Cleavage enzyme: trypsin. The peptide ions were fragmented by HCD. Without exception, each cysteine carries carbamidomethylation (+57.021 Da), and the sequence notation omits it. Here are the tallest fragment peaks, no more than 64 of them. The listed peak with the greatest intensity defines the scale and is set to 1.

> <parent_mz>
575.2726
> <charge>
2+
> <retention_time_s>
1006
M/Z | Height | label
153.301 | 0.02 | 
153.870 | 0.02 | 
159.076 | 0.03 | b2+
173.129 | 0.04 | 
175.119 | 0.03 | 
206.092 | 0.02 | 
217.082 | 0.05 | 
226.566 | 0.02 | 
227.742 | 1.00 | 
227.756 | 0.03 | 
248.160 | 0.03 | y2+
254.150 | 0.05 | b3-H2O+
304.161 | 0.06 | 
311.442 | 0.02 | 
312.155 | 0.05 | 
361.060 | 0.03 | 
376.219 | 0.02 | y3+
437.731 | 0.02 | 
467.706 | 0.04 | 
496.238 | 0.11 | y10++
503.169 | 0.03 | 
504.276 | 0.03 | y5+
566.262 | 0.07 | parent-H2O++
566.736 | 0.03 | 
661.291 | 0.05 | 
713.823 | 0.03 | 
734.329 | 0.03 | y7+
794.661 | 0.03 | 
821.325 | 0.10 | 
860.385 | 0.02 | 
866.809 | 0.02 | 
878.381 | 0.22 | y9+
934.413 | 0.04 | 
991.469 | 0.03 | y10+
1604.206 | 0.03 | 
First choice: ASLGSDDGAQTK
P(correct): 99%
Precursor error: -0.3 ppm
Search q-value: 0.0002
Neutral mass: 1148.531 Da
Order not fixed by the main ion series: A1-S2, G4-S5, G8-A9, T11-K12